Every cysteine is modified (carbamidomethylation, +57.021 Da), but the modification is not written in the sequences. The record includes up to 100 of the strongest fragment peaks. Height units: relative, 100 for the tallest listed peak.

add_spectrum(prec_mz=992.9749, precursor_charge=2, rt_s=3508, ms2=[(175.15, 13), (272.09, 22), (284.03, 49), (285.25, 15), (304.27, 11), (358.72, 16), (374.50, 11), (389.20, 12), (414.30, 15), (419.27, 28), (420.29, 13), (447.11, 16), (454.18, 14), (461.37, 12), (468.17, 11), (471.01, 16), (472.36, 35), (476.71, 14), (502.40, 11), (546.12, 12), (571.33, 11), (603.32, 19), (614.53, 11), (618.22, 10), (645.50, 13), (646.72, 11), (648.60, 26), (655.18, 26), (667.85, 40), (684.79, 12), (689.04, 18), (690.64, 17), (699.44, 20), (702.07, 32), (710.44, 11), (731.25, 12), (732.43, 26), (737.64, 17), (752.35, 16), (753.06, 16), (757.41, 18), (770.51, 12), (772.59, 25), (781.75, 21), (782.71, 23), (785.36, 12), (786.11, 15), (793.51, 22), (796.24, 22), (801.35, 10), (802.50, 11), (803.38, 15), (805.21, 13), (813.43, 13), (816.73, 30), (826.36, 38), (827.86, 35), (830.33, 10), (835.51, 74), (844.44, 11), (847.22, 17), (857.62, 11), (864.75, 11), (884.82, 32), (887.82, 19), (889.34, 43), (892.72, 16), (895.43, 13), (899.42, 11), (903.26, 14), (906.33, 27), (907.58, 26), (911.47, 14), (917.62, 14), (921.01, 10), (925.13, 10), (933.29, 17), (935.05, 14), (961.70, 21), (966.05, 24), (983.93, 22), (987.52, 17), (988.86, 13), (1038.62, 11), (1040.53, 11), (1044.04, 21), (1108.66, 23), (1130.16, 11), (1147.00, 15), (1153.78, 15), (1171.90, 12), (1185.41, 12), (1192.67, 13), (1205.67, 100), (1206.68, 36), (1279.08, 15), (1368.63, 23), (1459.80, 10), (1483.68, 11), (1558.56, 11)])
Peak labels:
mz,ion
1205.67,y11
835.51,y7
826.36,y15++
1206.68,y11 M+1
906.33,y8
1368.63,y12
1108.66,y10
983.93,precursor-H2O++
603.32,y11++
752.35,a7
911.47,y17++
175.15,y1
461.37,y4
1483.68,y13
502.40,b5
Rank 1: YGLPADYPTTAPNYSAQR, probability 99%
Mods: none | Mass error: +1.3 ppm | Intensity explained: 23% | Cleavages seen: 10 of 17 | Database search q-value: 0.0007 | Stretches of unproven order: G2-L3, P4-A5, P12-Y14, S15-Q17

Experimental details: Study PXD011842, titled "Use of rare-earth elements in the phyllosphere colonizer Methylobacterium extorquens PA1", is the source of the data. organism=Methylorubrum extorquens PA1. Experimental condition: strain: PA1; material: bacterial cells. The enzyme used for digestion was trypsin. For these measurements the instrument was Orbitrap Fusion and fragmentation was done by HCD. Fragment masses are of low resolution, good to about 0.5 m/z.